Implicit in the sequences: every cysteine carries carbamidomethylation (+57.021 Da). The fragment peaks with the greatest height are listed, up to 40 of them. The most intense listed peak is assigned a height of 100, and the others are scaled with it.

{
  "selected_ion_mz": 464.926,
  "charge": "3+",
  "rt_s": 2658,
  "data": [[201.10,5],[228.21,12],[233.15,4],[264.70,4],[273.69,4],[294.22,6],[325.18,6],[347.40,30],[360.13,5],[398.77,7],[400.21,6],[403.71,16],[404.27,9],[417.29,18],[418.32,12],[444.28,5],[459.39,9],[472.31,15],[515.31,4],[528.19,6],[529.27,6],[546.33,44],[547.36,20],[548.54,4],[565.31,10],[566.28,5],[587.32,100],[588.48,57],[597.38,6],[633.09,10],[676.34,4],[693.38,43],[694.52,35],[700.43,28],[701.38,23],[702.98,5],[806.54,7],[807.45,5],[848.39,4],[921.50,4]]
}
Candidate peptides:
1. TIIAWDFRTAAK: high
Elemental formula: C65H101N17O17; Cleavages seen: 2 of 11; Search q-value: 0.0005; Protein match: WD repeat-containing protein 25 (Wdr25, E9Q349); Residues: 397-408; Organism: Mus musculus; Measured neutral mass: 1391.756 Da
Annotated peaks: 201.10 -> y2-NH3+, 273.69 -> y5++, 347.40 -> y6++, 529.27 -> y5-NH3+, 546.33 -> y5+, 547.36 -> y5+ isotope, 676.34 -> y6-NH3+, 693.38 -> y6+, 700.43 -> b6+

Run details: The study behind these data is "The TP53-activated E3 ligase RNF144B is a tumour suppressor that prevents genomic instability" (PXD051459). The sample derives from Mus musculus. The sample: material: oncogene-expressing (E1A, HRas G12V) mouse embryonic fibroblasts; genotype: control shRNA (Renilla); medium: DMEM with 10% FBS. Digestion of the proteins employed trypsin. The instrument in this experiment was Orbitrap Eclipse; ions were fragmented by HCD. Expect fragment mass errors of up to 0.5 m/z.